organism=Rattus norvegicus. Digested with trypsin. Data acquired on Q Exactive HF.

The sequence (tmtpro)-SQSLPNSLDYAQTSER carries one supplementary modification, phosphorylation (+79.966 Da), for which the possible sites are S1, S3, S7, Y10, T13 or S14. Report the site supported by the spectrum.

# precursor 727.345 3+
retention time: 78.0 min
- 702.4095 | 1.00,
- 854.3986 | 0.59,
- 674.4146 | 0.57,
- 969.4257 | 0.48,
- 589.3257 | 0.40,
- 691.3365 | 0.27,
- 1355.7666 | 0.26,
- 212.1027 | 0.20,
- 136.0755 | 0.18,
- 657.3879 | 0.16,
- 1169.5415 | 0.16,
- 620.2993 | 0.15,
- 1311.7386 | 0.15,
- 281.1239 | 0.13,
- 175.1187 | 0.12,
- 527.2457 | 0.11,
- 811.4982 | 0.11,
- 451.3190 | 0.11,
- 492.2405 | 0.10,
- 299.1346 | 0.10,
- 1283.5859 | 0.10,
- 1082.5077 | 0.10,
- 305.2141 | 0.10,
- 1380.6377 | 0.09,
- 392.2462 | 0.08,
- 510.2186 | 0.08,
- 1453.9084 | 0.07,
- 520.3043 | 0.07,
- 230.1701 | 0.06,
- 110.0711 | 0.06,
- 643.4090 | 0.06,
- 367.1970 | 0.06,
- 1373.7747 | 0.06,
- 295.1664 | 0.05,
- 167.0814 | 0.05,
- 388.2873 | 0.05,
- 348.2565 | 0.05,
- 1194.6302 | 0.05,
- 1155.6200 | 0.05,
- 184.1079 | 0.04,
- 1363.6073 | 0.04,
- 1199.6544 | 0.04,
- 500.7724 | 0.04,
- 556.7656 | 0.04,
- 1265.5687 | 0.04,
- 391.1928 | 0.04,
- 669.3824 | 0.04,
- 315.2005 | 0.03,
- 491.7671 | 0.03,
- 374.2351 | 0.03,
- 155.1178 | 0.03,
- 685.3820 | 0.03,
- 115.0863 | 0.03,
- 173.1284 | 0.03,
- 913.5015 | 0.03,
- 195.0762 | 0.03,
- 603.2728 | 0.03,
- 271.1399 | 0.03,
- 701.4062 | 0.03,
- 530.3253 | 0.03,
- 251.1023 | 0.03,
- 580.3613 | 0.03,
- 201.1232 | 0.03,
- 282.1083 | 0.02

With the modification on S3 there is a fit to b1+ at 392.2462 and b2+ at 520.3043; with it on S1 there is not. Putting the modification on S3 matches y10+ at 1169.5415, y11+ at 1283.5859 and y12+ at 1380.6377; putting it on S7 does not. A modification at S3 accounts for y7+ at 854.3986, y8+ at 969.4257 and y10+ at 1169.5415, whereas one at Y10 does not. The modification is placed on S3, which gives (tmtpro)-SQS(ph)LPNSLDYAQTSER.

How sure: confident
Peak identities:
mz,ion
702.4095,b4-H3PO4+
854.3986,y7+
969.4257,y8+
589.3257,b3-H3PO4+
691.3365,y6+
212.1027,internal PN
136.0755,Imm-Y
1169.5415,y10+
620.2993,y5+
281.1239,internal PNS-H2O
175.1187,y1+
527.2457,internal PNSLD
492.2405,y4+
299.1346,internal PNS
1283.5859,y11+
1082.5077,y9+
305.2141,intact tag
1380.6377,y12+
392.2462,b1+
520.3043,b2+
184.1079,internal PN-CO
1363.6073,y12-NH3+
1265.5687,y11-H2O+
391.1928,y3+
173.1284,internal SL-CO
913.5015,b6-H3PO4+
603.2728,y5-NH3+
201.1232,internal SL